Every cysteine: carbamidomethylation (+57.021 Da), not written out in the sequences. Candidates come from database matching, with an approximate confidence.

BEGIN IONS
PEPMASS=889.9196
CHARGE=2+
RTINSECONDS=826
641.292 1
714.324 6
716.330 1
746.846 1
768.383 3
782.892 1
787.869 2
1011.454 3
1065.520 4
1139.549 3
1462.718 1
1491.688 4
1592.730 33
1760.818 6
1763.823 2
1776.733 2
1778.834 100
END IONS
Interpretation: APAAEAEKPAEPAEETPA
Chance of being right: 90%
Chemical formula: C76H119N19O30
Share of listed intensity explained: 91%
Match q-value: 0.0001
Measured neutral mass: 1777.825 Da
Order taken from the database: A1-E7, P9-E11, P12-E15, P17-A18
Fragment ions:
- 714.324: y7
- 1011.454: y10
- 1139.549: y11
- 768.383: b8
- 1065.520: b11
- 1491.688: b15
- 1592.730: b16
- 787.869: b16-18^2+
- 1778.834: prec

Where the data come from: The sample material stems from Periconia digitata. Sample details: strain: Y3 (CNCM I-4278); material: mycelium. The digestion used trypsin. Instrument used: timsTOF Pro.